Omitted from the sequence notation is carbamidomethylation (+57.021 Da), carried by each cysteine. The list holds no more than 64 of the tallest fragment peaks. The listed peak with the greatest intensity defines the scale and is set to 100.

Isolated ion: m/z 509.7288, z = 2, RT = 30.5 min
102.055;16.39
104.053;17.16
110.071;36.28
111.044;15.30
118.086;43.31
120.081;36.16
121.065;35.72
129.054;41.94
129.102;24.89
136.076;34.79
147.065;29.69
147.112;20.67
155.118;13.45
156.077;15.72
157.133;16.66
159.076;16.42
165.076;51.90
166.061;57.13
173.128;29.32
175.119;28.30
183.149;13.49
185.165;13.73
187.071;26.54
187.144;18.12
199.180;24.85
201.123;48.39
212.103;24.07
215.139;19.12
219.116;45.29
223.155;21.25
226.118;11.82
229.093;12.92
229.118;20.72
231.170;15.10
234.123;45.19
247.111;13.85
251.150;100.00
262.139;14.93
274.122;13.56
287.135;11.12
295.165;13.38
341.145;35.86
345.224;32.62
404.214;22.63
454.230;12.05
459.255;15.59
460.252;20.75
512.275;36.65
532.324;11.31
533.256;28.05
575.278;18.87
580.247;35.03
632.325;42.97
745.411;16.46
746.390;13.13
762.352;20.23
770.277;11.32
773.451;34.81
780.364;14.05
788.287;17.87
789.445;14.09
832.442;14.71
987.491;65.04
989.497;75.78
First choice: GETCPNELV
Chance of being right: 90%
Modifications: only the fixed ones | Chemical formula: C41H67N11O17S | Theoretical neutral mass: 1017.4437 Da | Intensity explained: 9% | Cleavages seen: 3 of 8 | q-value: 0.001 | Source protein: D-lactate dehydrogenase (ldhA, P52643) | Organism: Escherichia coli
Explained peaks: 118.09 -> y1 | 187.07 -> b2 | 788.29 -> b7 | 159.08 -> a2 | 102.06 -> immonium E | 231.17 -> y2 | 770.28 -> b7-H2O

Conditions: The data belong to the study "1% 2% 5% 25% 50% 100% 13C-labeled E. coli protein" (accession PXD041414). The material is from Escherichia coli. Conditions of this sample: material: cells; medium: M9 minimal medium with glucose; extract: TCA-acetone protein extract, FASP tryptic digest; treatment: 13C-glucose labelling; dose: 5% 13C atom abundance. The enzyme used for digestion was trypsin. Mass spectrometer Orbitrap Fusion, fragmentation HCD.